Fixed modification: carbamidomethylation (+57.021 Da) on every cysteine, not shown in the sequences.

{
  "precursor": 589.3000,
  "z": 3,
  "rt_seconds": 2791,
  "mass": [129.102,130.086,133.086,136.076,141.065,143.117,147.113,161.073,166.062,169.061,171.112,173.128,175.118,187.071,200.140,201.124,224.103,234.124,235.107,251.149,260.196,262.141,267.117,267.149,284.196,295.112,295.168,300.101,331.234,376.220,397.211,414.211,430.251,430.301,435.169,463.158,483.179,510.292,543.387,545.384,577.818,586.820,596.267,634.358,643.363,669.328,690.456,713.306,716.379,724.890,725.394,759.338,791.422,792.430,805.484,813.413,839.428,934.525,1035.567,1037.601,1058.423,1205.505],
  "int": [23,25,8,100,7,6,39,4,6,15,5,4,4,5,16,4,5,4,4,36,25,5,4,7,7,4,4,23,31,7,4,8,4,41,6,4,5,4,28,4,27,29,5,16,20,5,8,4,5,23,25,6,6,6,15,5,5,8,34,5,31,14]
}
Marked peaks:
y1 +K: 147.113
y2 +I: 260.196
y3 +A: 331.234
y4 +V: 430.301
y5 +L: 543.387
y6 +F: 690.456
y7 +D: 805.484
y8 +E: 934.525
y9 +T: 1035.567
y10²⁺ +H: 586.820
y11²⁺ +L: 643.363
y12²⁺ +Y: 724.890
b2 +EG: 187.071
y1-H2O: 129.102
y1-NH3: 130.086
y10-H2O²⁺: 577.818
y11-H2O²⁺: 634.358
y12-NH3²⁺: 716.379
b2-H2O: 169.061
b3-H2O: 300.101
b6-H2O: 713.306
b9-H2O: 1058.423
b10-H2O: 1205.505
internal VA-CO: 143.117
internal VA: 171.112
internal LH: 251.149
internal MY-CO: 267.117
internal LVA: 284.196
internal MY: 295.112
internal YLH: 414.211
immonium Y: 136.076
y12²⁺+i: 725.394
Top candidate: EGMYLHTEDFLVAIK
P(correct): 99%
Mods: none | Molecular formula: C81H124N18O24S | Error: +1.4 ppm | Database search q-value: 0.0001 | Taxon: Nezara viridula | Observed mass: 1764.878 Da | Order not fixed by the main ion series: E1-G2

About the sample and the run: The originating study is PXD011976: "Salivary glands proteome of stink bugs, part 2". The sample derives from Nezara viridula. Salivary glands from four mature females dissected, crushed and sonicated in extraction buffer; reduced, alkylated, cleaned up with a 2D Clean-Up Kit, digested in solution with trypsin; LC-MS/MS on Q Exactive Plus, positive ion mode. Experimental condition: material: salivary glands; sex and stage: mature female; extract: soluble protein extract, trypsin digest. Cleavage enzyme: trypsin. MS instrument: Q Exactive Plus.